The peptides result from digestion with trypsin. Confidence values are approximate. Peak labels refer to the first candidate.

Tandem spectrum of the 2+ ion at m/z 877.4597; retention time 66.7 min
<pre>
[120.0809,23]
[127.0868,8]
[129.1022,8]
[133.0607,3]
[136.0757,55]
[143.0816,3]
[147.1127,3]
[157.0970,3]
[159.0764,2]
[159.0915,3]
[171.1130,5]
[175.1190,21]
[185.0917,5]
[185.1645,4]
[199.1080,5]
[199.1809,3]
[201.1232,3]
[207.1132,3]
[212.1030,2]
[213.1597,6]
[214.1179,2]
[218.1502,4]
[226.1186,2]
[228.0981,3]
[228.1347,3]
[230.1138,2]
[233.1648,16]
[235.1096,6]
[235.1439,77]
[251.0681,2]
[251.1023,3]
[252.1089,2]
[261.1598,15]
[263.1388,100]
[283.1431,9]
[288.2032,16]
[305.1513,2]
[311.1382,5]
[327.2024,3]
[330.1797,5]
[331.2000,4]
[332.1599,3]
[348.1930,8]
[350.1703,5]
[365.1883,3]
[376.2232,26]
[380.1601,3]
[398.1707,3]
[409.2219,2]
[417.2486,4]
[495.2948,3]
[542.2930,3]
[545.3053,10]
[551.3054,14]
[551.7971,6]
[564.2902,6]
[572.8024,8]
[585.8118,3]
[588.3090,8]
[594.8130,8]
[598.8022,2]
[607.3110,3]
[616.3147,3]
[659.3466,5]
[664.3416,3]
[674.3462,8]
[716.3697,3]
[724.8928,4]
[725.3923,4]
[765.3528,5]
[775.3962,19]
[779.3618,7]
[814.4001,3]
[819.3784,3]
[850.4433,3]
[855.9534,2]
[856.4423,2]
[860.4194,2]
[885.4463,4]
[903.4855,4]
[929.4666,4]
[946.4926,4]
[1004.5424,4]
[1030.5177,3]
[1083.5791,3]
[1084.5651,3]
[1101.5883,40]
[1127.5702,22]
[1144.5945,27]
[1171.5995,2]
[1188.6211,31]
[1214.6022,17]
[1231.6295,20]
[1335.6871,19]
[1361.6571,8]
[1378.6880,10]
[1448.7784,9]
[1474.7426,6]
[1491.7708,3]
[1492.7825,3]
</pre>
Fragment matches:
y(1): 175.1190
y(2): 288.2032
y(3): 417.2486
y(4): 545.3053
y(5): 674.3462
y(6): 775.3962
y(7): 946.4926
y(9): 1144.5945
y(9)²⁺: 572.8024
y(10): 1231.6295
y(10)²⁺: 616.3147
y(11): 1378.6880
y(12): 1491.7708
b(2): 263.1388
b(3): 376.2232
y(7)-NH3: 929.4666
y(8)-NH3: 1030.5177
y(9)-NH3: 1127.5702
y(9)-NH3²⁺: 564.2902
y(10)-NH3: 1214.6022
y(10)-H2O²⁺: 607.3110
y(11)-NH3: 1361.6571
y(12)-NH3: 1474.7426
a(2): 235.1439
int(SP-CO): 157.0970
int(PT-CO): 171.1130
int(SP): 185.0917
int(VL-CO): 185.1645
int(PT): 199.1080
int(FS-CO): 207.1132
int(VL): 213.1597
int(LF-CO): 233.1648
int(FS): 235.1096
int(LF): 261.1598
int(LFS-H2O): 330.1797
int(FSP): 332.1599
int(LFS): 348.1930
immonium F: 120.0809
immonium Y: 136.0757
y(12) iso1: 1492.7825
Candidate: YVLFSPTK(carb)TEQEIR (0.40)
Precursor neutral mass: 1752.905 Da